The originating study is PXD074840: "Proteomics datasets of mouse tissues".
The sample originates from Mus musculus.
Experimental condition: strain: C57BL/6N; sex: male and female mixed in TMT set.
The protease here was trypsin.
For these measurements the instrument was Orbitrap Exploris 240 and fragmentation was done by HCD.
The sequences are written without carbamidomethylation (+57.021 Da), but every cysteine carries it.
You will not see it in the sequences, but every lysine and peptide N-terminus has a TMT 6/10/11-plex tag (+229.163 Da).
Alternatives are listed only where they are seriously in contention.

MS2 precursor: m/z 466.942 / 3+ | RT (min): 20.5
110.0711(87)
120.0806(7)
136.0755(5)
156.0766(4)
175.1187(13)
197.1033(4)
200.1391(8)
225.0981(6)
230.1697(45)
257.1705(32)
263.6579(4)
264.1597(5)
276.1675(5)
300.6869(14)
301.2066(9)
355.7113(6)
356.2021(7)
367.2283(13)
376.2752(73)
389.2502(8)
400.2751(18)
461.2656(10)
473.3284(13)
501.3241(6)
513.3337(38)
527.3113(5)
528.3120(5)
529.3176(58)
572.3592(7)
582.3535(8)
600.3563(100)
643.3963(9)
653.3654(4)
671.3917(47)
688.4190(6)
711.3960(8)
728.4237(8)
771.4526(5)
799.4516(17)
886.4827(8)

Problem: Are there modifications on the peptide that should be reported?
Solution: No, none.

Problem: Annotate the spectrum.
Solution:
- 376.2752: y1
- 513.3337: y2
- 257.1705: y2²⁺
- 300.6869: y3²⁺
- 728.4237: y4
- 301.2066: b1
- 400.2751: b2
- 529.3176: b3
- 600.3563: b4
- 671.3917: b5
- 799.4516: b6
- 886.4827: b7
- 582.3535: y3-H2O
- 711.3960: y4-NH3
- 355.7113: y4-H2O²⁺
- 356.2021: y4-NH3²⁺
- 501.3241: a3
- 572.3592: a4
- 643.3963: a5
- 771.4526: a6
- 461.2656: p-NH3³⁺
- 197.1033: int SH-CO
- 225.0981: int SH
- 110.0711: H immonium
- 230.1697: cleaved tag

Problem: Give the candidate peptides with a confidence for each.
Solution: AVEAAQSHK
Confidence: 99%

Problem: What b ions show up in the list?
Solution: b1, b2, b3, b4, b5, b6 and b7.